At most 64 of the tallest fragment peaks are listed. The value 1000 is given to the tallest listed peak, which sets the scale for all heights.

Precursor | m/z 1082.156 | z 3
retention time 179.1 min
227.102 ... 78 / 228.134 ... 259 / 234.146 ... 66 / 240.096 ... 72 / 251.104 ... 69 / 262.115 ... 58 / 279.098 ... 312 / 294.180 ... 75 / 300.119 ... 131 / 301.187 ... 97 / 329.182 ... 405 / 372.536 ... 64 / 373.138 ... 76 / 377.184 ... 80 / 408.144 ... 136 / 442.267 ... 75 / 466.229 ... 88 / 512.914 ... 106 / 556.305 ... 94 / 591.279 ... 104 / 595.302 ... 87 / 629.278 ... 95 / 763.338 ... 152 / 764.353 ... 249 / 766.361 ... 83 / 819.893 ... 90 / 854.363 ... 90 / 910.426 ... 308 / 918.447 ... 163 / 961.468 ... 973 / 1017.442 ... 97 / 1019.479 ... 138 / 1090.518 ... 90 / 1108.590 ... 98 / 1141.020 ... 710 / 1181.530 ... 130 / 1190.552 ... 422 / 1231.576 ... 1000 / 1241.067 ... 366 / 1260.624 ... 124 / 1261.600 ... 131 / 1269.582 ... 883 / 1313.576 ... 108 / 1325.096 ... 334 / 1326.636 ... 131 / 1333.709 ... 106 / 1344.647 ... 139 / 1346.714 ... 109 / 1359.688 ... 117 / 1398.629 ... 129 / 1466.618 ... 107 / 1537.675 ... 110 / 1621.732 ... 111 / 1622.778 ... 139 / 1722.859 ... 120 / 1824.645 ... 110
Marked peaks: 251.10 int YD-CO | 279.10 int YD | 300.12 int DSP | 408.14 int YDE | 442.27 int VLTQ | 591.28 y8++ | 595.30 y4 | 763.34 y11++ | 819.89 y12++ | 910.43 y6 | 961.47 y15++ | 1141.02 y18++ | 1190.55 y19++ | 1241.07 y20++ | 1269.58 y21++ | 1325.10 y22-H2O++ | 1398.63 y23++ | 1537.68 y25++ | 1621.73 y12-NH3
Matches:
* AVYDEQ(+0.98)GTVDEDSPVLTQDRDWEAYWR, 55%
* AVYDEQGTVDEDSPVLTQDRDWEAYWR isolated at M+1, 35%
A deamidated peptide is hard to tell from a heavier isotope of the unmodified one.
Source protein: DnaJ homolog subfamily C member 9 (DNAJC9, Q8WXX5)
Protein's organism: Homo sapiens

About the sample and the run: Taxon: Homo sapiens. The sample: material: colon mucosa biopsy; clinical group: rheumatoid arthritis, gastrointestinal healthy; method: label-free LC-MS/MS, Q Exactive Plus, positive DDA. Cleavage enzyme: trypsin. Peptide fragmentation: HCD.